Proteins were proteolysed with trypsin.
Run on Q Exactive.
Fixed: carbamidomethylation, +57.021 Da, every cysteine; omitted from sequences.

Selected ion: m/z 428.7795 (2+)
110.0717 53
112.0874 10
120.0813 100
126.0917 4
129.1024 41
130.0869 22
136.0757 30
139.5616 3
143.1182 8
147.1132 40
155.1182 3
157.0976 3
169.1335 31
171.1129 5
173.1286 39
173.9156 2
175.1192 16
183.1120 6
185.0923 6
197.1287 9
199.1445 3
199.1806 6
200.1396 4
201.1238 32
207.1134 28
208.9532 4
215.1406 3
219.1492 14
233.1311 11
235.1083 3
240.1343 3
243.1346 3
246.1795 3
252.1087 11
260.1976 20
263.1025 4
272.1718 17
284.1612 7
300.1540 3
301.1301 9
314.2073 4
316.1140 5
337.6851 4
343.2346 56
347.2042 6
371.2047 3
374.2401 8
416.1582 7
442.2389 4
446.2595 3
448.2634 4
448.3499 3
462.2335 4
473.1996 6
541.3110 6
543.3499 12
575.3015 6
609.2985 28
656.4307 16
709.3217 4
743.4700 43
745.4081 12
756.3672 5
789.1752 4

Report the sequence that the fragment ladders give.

From precursor m/z 428.7795 and charge 2+, the neutral mass comes to 855.544 Da.

Starting from water plus a proton (19.018), the y series reads from the C-terminus:
y1 147.1132: +128.0954 = K
y2 246.1795: +99.0663 = V
y3 343.2346: +97.0551 = P
y5 543.3499: +200.1153 = possibly L/I + S, or T + V (order not shown)
y6 656.4307: +113.0808 = L/I
y7 743.4700: +87.0393 = S
The last y ion falls 113.08 short of MH+, which corresponds to L/I

b ladder (N-terminus first), start = proton (1.007):
b2 201.1238: +200.1165 = possibly L/I + S, or T + V (order not shown)
b3 314.2073: +113.0835 = L/I

That gives LSL<gap 200.1153>PVK; these steps do not settle the rest. L is written for L/I.

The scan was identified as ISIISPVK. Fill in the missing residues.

IS weighs 200.116, for the gap of 200.1153.
Calculated mass 855.543 Da; observed 855.544 Da.

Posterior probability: 0.99
Labelled peaks: 129.1024 y1-H2O | 130.0869 y1-NH3 | 147.1132 y1 | 173.1286 a2 | 183.1120 b2-H2O | 201.1238 b2 | 246.1795 y2 | 284.1612 int(SPV) | 314.2073 b3 | 343.2346 y3 | 543.3499 y5 | 656.4307 y6 | 743.4700 y7